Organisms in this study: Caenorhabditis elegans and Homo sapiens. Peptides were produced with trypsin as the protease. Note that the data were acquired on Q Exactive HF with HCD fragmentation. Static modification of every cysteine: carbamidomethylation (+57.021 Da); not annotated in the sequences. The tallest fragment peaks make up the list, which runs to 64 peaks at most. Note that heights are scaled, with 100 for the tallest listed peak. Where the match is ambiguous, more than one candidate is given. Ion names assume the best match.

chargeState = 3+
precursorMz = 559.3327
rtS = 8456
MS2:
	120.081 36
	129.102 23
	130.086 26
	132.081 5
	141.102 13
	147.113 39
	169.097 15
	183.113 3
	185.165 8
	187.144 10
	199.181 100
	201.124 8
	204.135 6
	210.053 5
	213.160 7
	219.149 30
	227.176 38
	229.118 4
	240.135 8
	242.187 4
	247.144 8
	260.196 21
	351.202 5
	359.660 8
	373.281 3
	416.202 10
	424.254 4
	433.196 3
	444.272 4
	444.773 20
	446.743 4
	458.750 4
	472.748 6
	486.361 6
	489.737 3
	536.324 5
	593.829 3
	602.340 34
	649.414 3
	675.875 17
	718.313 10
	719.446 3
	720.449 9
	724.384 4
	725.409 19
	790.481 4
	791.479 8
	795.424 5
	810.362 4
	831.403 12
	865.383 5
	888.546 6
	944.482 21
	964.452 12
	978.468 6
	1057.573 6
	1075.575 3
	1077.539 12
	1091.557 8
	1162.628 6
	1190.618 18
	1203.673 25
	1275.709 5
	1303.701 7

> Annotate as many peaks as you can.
[(147.113, "y_1 +K"), (260.196, "y_2 +I"), (373.281, "y_3 +L"), (187.144, "y_3(2+)"), (486.361, "y_4 +I"), (1203.673, "y_10"), (602.340, "y_10(2+)"), (675.875, "y_11(2+) +F"), (725.409, "y_12(2+) +V"), (227.176, "b_2 +LI"), (1190.618, "b_10"), (1303.701, "b_11 +I"), (129.102, "y_1-H2O"), (130.086, "y_1-NH3"), (242.187, "y_2-H2O"), (593.829, "y_10-NH3(2+)"), (1057.573, "b_9-H2O"), (199.181, "a_2"), (1162.628, "a_10"), (1275.709, "a_11"), (185.165, "internal-IV-CO"), (201.124, "internal-DI-CO"), (213.160, "internal-IV"), (219.149, "internal-VF-CO"), (229.118, "internal-DI"), (247.144, "internal-VF"), (718.313, "internal-PGERYD"), (120.081, "F immonium")]

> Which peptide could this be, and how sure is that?
LIVFPGERYDILIK (99%)

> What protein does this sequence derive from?
Multicopper oxidase (CELE_F21D5.3, Q19687, Caenorhabditis elegans), residues 366 to 379.

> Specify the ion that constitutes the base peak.
The peak at m/z 199.181 belongs to a_2, i.e. the first 2 residues (LI), charge 1+, minus CO.